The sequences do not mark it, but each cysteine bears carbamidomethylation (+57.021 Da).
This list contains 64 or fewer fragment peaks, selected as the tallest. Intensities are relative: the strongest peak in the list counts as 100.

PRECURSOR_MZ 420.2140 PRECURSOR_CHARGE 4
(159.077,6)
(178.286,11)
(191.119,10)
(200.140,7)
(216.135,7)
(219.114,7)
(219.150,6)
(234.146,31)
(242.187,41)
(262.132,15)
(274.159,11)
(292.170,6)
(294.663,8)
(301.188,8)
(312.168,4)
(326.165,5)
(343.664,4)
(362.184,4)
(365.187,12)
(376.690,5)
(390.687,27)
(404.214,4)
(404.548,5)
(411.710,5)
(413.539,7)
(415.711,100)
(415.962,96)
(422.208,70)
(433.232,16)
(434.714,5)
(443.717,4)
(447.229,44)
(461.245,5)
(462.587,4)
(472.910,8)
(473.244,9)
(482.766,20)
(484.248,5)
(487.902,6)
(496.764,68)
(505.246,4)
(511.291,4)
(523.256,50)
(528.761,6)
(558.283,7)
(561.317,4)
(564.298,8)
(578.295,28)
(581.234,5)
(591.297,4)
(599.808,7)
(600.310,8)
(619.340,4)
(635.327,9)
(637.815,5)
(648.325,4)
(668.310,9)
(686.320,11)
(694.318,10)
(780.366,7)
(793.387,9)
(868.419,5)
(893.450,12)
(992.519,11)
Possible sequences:
1. AKDAAGHELVYTGMSK (confidence 99%)
PTMs: none | Chemical formula: C72H116N20O24S | Cleavages seen: 9 of 15 | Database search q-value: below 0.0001 | Neutral mass: 1676.827 Da | Order taken from the database: A1-K2, D3-H7, S15-K16
Assignments:
mz,ion
159.08,internal-TG
200.14,b2
216.14,y2-H2O
234.15,y2
262.13,y5²⁺
326.17,b7²⁺
343.66,y6²⁺
365.19,y3
390.69,b8²⁺
415.71,parent-H2O⁴⁺
415.96,parent-H2O⁴⁺ M+1
422.21,y4
447.23,b9²⁺
496.76,b10²⁺
505.25,y5-H2O
523.26,y5
578.30,b11²⁺
637.82,y12-H2O²⁺
648.33,b13-H2O²⁺
668.31,y6-H2O
686.32,y6
780.37,b8
893.45,b9
992.52,b10

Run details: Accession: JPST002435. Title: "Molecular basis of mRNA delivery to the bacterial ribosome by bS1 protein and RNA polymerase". The specimen is from Escherichia coli. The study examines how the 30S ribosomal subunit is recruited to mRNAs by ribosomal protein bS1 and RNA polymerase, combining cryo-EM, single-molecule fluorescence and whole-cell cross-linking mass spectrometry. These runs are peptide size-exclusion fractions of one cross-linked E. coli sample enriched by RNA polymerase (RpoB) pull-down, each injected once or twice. Recorded for this sample: fraction: peptide SEC fraction 10. The digestion used trypsin. Precursors were fragmented using HCD; instrument: Orbitrap Fusion Lumos.